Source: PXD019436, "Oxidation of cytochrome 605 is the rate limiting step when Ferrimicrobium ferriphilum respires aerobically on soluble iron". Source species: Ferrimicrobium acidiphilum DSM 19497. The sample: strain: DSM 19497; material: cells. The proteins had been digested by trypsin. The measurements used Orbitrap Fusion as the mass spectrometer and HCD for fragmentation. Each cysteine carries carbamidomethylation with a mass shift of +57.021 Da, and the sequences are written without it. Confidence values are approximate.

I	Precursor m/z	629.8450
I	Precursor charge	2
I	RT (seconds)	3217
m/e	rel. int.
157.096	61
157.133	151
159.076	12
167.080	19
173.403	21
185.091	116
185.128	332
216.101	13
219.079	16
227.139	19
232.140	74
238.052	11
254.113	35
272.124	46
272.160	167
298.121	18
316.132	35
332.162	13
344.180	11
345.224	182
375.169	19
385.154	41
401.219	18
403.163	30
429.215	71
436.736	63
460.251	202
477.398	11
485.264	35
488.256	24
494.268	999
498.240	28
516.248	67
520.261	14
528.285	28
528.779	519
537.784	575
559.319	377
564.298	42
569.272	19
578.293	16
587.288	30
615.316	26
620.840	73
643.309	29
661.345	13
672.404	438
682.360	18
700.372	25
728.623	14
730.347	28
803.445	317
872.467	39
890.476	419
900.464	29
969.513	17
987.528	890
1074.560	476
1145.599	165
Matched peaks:
157.096: int SP-28
157.133: a2
159.076: int AS
167.080: int SP-18
185.091: int SP
185.128: b2
219.079: int SM
232.140: y2
254.113: int SPS-18
272.124: int SPS
272.160: b3
298.121: int PSM-18
316.132: int PSM
332.162: int SML
345.224: y3
403.163: int SPSM
429.215: int PSML
436.736: y8-18^2
460.251: y4
485.264: y9-18^2
494.268: y9^2
528.285: int PSMLV
528.779: y10-18^2
537.784: y10^2
559.319: y5
564.298: y11-18^2
569.272: b6-18
587.288: b6
620.840: parent-18^2
643.309: int PSMLVD
672.404: y6
682.360: b7-18
700.372: b7
803.445: y7
872.467: y8-18
890.476: y8
969.513: y9-18
987.528: y9
1074.560: y10
1145.599: y11
Ranking:
1. LASPSMLVDIGR (confidence 99%)
Modified residues: none; Formula: C54H95N15O17S; Precursor error: +0.3 ppm; Explained intensity: 94%; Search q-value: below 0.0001; Organism: Ferrimicrobium acidiphilum; Observed mass: 1257.675 Da; Order not shown by the fragments: G11-R12